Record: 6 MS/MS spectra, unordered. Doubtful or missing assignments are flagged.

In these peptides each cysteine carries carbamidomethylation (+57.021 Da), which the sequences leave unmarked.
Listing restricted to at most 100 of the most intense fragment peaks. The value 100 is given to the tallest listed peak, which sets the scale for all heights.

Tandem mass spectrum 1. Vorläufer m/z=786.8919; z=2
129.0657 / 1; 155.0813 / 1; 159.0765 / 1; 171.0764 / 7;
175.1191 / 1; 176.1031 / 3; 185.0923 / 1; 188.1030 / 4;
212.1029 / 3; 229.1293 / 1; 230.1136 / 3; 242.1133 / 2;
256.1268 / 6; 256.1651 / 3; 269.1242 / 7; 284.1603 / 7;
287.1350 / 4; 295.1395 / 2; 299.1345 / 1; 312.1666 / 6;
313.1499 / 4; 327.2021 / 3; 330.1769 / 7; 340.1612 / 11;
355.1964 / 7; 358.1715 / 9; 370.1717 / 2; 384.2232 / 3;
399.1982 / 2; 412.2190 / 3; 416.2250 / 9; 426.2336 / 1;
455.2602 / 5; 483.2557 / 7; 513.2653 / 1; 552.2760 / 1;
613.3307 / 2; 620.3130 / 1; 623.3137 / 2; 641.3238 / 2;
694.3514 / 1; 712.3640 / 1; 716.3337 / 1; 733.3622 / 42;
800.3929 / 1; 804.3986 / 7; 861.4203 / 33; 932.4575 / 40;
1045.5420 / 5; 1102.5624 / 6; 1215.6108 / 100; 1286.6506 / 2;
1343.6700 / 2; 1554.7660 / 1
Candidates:
1. GATGAP(+15.99)GIAGAP(+15.99)GFP(+15.99)GAR	0.75
2. something unlisted	0.25
Neutral mass: 1571.769 Da
Fragment assignments: 129.0657 is b2+ | 159.0765 is int(TG) | 171.0764 is int(P(+15.99)G) | 175.1191 is y1+ | 185.0923 is int(AP(+15.99)) | 212.1029 is b3-H2O+ | 229.1293 is y2-NH3+ | 230.1136 is b3+ | 242.1133 is int(GAP(+15.99)) | 269.1242 is b4-H2O+ | 284.1603 is int(P(+15.99)GI) | 287.1350 is b4+ | 299.1345 is int(GAP(+15.99)G) | 313.1499 is int(AGAP(+15.99)) | 330.1769 is a5+ | 340.1612 is b5-H2O+ | 355.1964 is int(AP(+15.99)GI) | 358.1715 is b5+ | 399.1982 is y4-NH3+ | 412.2190 is int(P(+15.99)GIAG) | 416.2250 is y4+ | 483.2557 is int(P(+15.99)GIAGA) | 613.3307 is a8+ | 620.3130 is y6+ | 623.3137 is b8-H2O+ | 641.3238 is b8+ | 694.3514 is b9-H2O+ | 712.3640 is b9+ | 716.3337 is y7-NH3+ | 733.3622 is y7+ | 804.3986 is y8+ | 861.4203 is y9+ | 932.4575 is y10+ | 1045.5420 is y11+ | 1102.5624 is y12+ | 1215.6108 is y13+ | 1286.6506 is y14+ | 1343.6700 is y15+

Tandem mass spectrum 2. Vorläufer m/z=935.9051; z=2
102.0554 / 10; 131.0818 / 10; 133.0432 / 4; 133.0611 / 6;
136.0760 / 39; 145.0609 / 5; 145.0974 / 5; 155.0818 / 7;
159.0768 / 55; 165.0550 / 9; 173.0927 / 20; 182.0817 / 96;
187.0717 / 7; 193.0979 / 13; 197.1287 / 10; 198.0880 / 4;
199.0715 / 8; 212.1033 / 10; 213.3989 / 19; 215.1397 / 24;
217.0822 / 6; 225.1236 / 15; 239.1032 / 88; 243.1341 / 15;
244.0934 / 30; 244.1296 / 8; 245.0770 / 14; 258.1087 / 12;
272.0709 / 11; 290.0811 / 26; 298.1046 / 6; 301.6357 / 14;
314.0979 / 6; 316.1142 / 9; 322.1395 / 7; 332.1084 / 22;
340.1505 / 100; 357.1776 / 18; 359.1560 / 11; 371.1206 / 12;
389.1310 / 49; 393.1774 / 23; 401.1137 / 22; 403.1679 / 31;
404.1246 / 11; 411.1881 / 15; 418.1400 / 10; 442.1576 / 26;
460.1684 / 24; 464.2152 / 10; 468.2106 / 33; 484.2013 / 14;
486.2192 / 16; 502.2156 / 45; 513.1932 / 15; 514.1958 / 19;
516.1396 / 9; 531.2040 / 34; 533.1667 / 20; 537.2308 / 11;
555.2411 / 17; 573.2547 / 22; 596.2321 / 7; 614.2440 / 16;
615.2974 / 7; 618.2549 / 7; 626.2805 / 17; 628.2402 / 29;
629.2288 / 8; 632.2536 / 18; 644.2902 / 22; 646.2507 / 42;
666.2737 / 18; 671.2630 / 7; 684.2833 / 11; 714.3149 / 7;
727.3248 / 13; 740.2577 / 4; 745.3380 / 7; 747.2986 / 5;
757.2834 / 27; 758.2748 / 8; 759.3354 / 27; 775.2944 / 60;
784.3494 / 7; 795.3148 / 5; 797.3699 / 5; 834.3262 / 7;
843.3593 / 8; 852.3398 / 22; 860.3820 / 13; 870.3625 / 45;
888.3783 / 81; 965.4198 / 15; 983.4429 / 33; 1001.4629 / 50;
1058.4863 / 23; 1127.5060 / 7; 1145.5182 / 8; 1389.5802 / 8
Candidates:
1. ELDQCEILGSEDAATGY	0.99
Modifications: only the fixed ones; Elemental formula: C77H119N19O33S; Matched intensity: 69%; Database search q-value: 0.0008; Taxon: Xenopus laevis; Neutral mass: 1869.796 Da
Fragment assignments: 102.0554 is a1+ | 131.0818 is int(TG-CO) | 133.0432 is imm(C(cam)) | 136.0760 is imm(Y) | 145.0609 is int(GS) | 145.0974 is int(AT-CO) | 155.0818 is int(AT-H2O) | 159.0768 is int(TG) | 173.0927 is int(AT) | 182.0817 is y1+ | 187.0717 is int(DA) | 199.0715 is int(SE-H2O) | 215.1397 is a2+ | 217.0822 is int(SE) | 225.1236 is b2-H2O+ | 239.1032 is y2+ | 243.1341 is b2+ | 244.0934 is int(DQ) | 244.1296 is int(AAT) | 245.0770 is int(ED) | 258.1087 is int(DAA) | 272.0709 is int(CE-H2O) | 290.0811 is int(CE) | 298.1046 is int(EDA-H2O) | 314.0979 is int(SED-H2O) | 316.1142 is int(EDA) | 322.1395 is y3-H2O+ | 332.1084 is int(SED) | 340.1505 is y3+ | 357.1776 is int(LDQ) | 359.1560 is int(DAAT) | 389.1310 is int(GSED) | 393.1774 is y4-H2O+ | 403.1679 is int(CEI) | 404.1246 is int(DQC) | 411.1881 is y4+ | 418.1400 is int(QCE) | 464.2152 is y5-H2O+ | 468.2106 is b4-H2O+ | 486.2192 is b4+ | 533.1667 is int(DQCE) | 618.2549 is a5+ | 628.2402 is b5-H2O+ | 629.2288 is b5-NH3+ | 646.2507 is b5+ | 747.2986 is a6+ | 757.2834 is b6-H2O+ | 758.2748 is b6-NH3+ | 775.2944 is b6+ | 795.3148 is y8-H2O+ | 852.3398 is y9-H2O+ | 860.3820 is a7+ | 888.3783 is b7+ | 965.4198 is y10-H2O+ | 983.4429 is y10+ | 1001.4629 is b8+ | 1058.4863 is b9+ | 1127.5060 is b10-H2O+ | 1145.5182 is b10+ | 1389.5802 is b12+

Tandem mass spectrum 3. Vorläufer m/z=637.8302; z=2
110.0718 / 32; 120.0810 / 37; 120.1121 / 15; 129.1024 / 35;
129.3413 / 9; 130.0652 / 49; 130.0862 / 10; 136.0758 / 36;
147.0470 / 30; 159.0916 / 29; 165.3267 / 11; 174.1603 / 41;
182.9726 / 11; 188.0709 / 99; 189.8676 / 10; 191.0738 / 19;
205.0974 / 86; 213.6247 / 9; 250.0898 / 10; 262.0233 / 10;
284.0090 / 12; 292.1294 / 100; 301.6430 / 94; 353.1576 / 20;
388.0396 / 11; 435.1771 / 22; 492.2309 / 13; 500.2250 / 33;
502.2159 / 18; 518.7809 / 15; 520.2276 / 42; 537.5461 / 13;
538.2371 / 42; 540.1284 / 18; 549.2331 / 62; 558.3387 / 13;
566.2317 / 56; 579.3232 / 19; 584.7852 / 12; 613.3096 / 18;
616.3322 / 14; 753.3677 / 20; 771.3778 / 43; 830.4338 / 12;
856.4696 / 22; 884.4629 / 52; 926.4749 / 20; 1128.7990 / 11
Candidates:
1. NTHFLTGIVSW	0.99
Modifications: none; Elemental formula: C60H87N15O16; Matched intensity: 35%; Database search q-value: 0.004; Neutral mass: 1273.646 Da
Fragment assignments: 110.0718 is imm(H) | 120.0810 is imm(F) | 159.0916 is imm(W) | 205.0974 is y1+ | 292.1294 is y2+ | 353.1576 is b3+ | 500.2250 is b4+ | 613.3096 is b5+ | 753.3677 is b7-H2O+ | 771.3778 is b7+ | 856.4696 is a8+ | 884.4629 is b8+

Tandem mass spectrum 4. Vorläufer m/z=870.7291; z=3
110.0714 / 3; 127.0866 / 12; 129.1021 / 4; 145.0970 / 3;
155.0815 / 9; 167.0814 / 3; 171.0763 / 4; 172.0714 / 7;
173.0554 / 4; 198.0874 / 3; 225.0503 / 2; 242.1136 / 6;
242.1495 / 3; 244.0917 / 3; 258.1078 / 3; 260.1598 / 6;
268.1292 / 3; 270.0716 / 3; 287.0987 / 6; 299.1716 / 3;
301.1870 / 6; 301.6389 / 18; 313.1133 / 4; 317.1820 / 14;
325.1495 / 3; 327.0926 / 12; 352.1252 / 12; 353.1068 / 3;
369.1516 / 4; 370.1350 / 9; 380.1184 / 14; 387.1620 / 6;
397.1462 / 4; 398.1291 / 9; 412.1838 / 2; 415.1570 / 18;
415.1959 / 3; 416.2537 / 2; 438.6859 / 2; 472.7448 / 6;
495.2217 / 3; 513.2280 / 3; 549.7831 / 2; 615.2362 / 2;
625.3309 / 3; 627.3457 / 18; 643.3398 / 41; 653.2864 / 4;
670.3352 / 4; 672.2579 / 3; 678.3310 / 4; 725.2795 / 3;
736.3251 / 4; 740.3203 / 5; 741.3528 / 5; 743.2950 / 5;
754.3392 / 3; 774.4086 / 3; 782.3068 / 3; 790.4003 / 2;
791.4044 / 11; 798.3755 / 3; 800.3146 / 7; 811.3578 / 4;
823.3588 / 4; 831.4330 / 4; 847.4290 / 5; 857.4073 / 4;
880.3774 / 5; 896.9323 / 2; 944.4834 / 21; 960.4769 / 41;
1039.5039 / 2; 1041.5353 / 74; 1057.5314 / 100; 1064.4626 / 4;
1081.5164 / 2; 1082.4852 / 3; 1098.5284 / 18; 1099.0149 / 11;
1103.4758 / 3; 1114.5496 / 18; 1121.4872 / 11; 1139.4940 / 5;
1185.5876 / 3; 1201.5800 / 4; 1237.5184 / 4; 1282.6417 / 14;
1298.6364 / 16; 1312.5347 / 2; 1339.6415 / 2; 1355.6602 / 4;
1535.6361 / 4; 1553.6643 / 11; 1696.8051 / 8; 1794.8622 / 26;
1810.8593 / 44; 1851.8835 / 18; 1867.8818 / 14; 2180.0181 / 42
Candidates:
1. GNDGAP(+15.99)GSAGPP(+15.99)GSTGPSGPP(+15.99)GFP(+15.99)GGVGP(+15.99)K	0.45
2. GNDGAP(+15.99)GSAGPP(+15.99)GSTGPSGP(+15.99)PGFP(+15.99)GGVGP(+15.99)K	0.30
3. something unlisted	0.25
The fragments leave the site open.
Neutral mass: 2609.165 Da
Fragment assignments (top candidate): 127.0866 is int(GP-CO) | 129.1021 is y1-H2O+ | 155.0815 is int(GP) | 171.0763 is int(P(+15.99)G) | 172.0714 is b2+ | 173.0554 is int(DG) | 242.1136 is int(GAP(+15.99)) | 242.1495 is y2-H2O+ | 244.0917 is int(DGA) | 258.1078 is int(P(+15.99)GS) | 260.1598 is y2+ | 268.1292 is int(GPP(+15.99)) | 270.0716 is b3-NH3+ | 287.0987 is b3+ | 299.1716 is y3-H2O+ | 317.1820 is y3+ | 325.1495 is int(GPP(+15.99)G) | 327.0926 is b4-NH3+ | 387.1620 is a5+ | 397.1462 is b5-H2O+ | 398.1291 is b5-NH3+ | 415.1570 is b5+ | 415.1959 is int(PP(+15.99)GF) | 416.2537 is y4+ | 513.2280 is int(PP(+15.99)GSTG) | 643.3398 is y7+ | 672.2579 is b8+ | 678.3310 is y15++ | 725.2795 is b9-H2O+ | 743.2950 is b9+ | 782.3068 is b10-H2O+ | 800.3146 is b10+ | 847.4290 is y9+ | 857.4073 is y19++ | 896.9323 is y20-H2O++ | 960.4769 is y10+ | 1057.5314 is y11+ | 1114.5496 is y12+ | 1201.5800 is y13+ | 1237.5184 is b15-H2O+ | 1298.6364 is y14+ | 1312.5347 is b16+ | 1355.6602 is y15+ | 1535.6361 is b19-H2O+ | 1810.8593 is y20+ | 1867.8818 is y21+

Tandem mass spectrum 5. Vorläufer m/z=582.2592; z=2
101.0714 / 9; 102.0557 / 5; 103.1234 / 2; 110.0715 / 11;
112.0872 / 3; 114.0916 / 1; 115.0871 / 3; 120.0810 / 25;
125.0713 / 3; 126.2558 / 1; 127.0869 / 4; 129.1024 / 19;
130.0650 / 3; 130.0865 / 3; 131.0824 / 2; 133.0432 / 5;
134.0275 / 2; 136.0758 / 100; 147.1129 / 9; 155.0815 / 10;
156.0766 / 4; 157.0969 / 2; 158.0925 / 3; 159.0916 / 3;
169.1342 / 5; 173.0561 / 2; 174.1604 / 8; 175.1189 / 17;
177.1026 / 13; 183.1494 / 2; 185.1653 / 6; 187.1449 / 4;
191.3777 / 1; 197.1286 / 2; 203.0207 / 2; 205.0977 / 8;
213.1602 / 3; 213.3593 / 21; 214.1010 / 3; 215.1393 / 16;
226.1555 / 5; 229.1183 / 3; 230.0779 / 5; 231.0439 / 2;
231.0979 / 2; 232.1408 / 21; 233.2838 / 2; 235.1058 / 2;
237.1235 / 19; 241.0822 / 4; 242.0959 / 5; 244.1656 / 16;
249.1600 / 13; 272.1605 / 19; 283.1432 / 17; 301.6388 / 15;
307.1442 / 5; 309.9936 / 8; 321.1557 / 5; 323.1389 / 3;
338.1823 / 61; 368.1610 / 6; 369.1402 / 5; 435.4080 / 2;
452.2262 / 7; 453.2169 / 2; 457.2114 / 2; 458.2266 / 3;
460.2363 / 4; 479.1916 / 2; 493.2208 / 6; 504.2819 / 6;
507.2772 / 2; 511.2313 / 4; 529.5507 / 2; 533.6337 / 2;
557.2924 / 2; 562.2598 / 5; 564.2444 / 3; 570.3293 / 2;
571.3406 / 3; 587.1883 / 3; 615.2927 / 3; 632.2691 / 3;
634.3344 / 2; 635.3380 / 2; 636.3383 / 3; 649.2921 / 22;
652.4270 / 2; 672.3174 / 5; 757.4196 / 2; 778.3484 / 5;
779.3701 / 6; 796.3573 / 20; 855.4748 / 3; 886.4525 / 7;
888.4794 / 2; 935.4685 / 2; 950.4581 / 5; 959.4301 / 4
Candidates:
1. GFYFSTNN(+0.98)GR	0.90
2. GFYFSTN(+0.98)NGR	0.05
The fragments leave the site open.
Modifications: deamidation on N8; Elemental formula: C52H70N14O17; Matched intensity: 34%; Neutral mass: 1162.504 Da
Fragment assignments (top candidate): 112.0872 is imm(R-NH3) | 120.0810 is imm(F) | 136.0758 is imm(Y) | 158.0925 is y1-NH3+ | 175.1189 is y1+ | 177.1026 is a2+ | 205.0977 is b2+ | 232.1408 is y2+ | 368.1610 is b3+ | 562.2598 is y5+ | 632.2691 is y6-NH3+ | 649.2921 is y6+ | 778.3484 is y7-H2O+ | 796.3573 is y7+ | 959.4301 is y8+

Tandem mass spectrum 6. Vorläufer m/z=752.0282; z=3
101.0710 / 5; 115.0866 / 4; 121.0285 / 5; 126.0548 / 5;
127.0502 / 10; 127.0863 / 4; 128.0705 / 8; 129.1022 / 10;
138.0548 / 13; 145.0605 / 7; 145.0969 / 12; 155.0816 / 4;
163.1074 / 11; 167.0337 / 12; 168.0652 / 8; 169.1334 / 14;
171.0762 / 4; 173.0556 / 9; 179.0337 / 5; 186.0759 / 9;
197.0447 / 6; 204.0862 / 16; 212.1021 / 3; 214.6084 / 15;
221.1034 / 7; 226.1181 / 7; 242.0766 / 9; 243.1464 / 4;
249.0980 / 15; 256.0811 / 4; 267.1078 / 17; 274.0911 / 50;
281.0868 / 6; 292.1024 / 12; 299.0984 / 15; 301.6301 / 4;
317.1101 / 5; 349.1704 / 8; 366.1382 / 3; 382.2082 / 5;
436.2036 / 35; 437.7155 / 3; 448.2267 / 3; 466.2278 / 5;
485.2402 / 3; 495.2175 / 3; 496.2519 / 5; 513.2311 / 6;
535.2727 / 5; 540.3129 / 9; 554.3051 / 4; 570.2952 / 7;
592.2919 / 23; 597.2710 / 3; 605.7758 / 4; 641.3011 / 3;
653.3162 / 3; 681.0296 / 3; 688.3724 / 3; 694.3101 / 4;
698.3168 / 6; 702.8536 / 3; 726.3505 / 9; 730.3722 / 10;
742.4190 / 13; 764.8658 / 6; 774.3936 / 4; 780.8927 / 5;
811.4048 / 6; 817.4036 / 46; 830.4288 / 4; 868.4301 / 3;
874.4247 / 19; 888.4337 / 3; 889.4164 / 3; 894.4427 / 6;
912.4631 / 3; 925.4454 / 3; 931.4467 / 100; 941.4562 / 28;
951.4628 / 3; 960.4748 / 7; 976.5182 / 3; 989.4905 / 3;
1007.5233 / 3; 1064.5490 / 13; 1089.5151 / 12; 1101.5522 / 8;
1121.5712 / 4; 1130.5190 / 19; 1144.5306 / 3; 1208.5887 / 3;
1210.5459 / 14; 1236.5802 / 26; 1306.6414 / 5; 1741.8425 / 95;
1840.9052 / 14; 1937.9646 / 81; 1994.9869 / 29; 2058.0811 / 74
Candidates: none found
Neutral mass: 2253.063 Da

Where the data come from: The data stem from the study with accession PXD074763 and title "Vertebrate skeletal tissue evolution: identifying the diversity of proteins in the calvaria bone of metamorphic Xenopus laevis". The sample was taken from Xenopus laevis. The study characterises the protein composition of calvaria (frontoparietal) bone from metamorphic Xenopus laevis tadpoles, to compare variation between sister proteins produced by gene duplication. Bone matrix proteins were extracted sequentially with guanidine (E1) and then EDTA (E2) and analysed by shotgun proteomics. Stage NF60 calvaria cleaned with collagenase/trypsin and dried, chondroitinase-treated, then extracted sequentially with 4 M guanidine (E1) and 0.5 M EDTA (E2). SP3 cleanup and trypsin digestion, reversed-phase nanoLC on UltiMate 3000 with Q Exactive HF-X, HCD. The digest was prepared with trypsin. The instrument used was Q Exactive HF-X. These are deconvoluted peaks, so an ion of higher charge, the precursor included, can appear at its 1+ m/z.